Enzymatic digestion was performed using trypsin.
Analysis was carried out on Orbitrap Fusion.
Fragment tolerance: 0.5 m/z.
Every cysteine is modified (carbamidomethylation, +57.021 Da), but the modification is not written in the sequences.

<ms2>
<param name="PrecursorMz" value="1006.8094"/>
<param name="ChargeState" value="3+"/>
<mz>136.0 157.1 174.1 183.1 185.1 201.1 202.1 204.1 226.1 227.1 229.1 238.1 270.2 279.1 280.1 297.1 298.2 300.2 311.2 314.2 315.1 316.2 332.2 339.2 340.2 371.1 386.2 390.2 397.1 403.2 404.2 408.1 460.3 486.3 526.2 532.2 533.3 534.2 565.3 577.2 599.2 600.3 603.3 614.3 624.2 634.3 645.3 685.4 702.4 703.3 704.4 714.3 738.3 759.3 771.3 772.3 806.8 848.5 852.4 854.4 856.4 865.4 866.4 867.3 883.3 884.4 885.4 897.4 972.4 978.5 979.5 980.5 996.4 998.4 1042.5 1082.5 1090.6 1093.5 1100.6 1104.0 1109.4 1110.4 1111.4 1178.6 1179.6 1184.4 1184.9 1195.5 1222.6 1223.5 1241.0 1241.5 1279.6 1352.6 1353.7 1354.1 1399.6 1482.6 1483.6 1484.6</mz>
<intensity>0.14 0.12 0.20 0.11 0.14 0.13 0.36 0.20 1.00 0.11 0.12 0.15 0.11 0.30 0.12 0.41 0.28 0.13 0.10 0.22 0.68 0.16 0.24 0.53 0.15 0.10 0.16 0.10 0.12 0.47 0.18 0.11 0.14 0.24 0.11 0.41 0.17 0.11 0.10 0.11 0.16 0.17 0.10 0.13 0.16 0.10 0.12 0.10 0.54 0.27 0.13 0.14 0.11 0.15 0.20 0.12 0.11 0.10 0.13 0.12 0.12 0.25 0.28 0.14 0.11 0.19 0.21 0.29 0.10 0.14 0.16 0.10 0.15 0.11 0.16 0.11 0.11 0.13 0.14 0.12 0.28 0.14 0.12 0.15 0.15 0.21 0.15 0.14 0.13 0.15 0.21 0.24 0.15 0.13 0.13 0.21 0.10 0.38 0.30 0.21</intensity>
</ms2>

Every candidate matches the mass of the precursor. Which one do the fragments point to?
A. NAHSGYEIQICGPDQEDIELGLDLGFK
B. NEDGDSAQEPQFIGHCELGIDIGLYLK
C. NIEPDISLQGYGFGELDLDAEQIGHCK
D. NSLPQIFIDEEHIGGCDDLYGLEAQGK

NSLPQIFIDEEHIGGCDDLYGLEAQGK, candidate D. b and y ion matches: 5 for A, 2 for B, 2 for C and 16 for D.

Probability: 99%
Marked peaks: 136.0 -> Imm-Y, 174.1 -> a2, 202.1 -> b2, 204.1 -> y2, 297.1 -> b3-H2O, 314.2 -> y3-H2O, 315.1 -> b3, 332.2 -> y3, 386.2 -> y4-NH3, 403.2 -> y4, 404.2 -> y4 iso1, 532.2 -> y5, 533.3 -> y5 iso1, 645.3 -> y6, 685.4 -> y7-NH3, 702.4 -> y7, 703.3 -> y7 iso1, 865.4 -> y8, 978.5 -> y9, 996.4 -> y18++, 1093.5 -> y10, 1178.6 -> b21-H2O++, 1352.6 -> y24++, 1482.6 -> y14, 1483.6 -> y14 iso1